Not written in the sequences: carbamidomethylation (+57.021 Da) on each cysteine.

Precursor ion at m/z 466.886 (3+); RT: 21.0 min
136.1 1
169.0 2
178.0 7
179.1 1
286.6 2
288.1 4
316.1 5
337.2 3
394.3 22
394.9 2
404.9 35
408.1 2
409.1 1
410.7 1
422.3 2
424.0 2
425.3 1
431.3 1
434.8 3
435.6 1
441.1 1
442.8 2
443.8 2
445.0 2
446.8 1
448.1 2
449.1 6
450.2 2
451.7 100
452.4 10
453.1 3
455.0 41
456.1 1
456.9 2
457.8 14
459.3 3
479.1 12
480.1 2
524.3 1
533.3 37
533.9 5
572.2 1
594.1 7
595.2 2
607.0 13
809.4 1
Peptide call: EGFYDNTLFHR
Assignment confidence: near certain
Other contenders: -
Modifications: none
Formula: C64H87N17O19
Calculated monoisotopic mass: 1397.6364 Da
Matched intensity: 65%
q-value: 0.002
Source protein: Peptidyl-prolyl cis-trans isomerase (BC353_03300, A0A085Q619)
Location: 33-43
Protein's organism: Vibrio cholerae
Ion assignments:
| m/z | ion |
|---|---|
| 459.3 | y3 +FHR |
| 286.6 | y4^2 +L |
| 337.2 | y5^2 +T |
| 394.3 | y6^2 +N |
| 451.7 | y7^2 +D |
| 533.3 | y8^2 +Y |
| 607.0 | y9^2 +F |
| 404.9 | y9^3 |
| 316.1 | b3-H2O |
| 479.1 | b4-H2O |
| 594.1 | b5-H2O |
| 480.1 | b4-H2O M+1 |
| 595.2 | b5-H2O M+1 |

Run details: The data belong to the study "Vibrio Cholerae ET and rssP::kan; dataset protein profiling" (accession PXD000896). Derived from Vibrio cholerae. Conditions of this sample: strain: N16961 (El Tor O1); material: culture supernatant; genotype: rssP::kan (rhombosortase VC1981 insertion mutant); medium: LB broth; fraction: gel segment 10. Enzyme used for proteolysis: trypsin. The mass spectrometer used for acquisition was LTQ Orbitrap Velos. Fragment masses are of low resolution, good to about 0.5 m/z.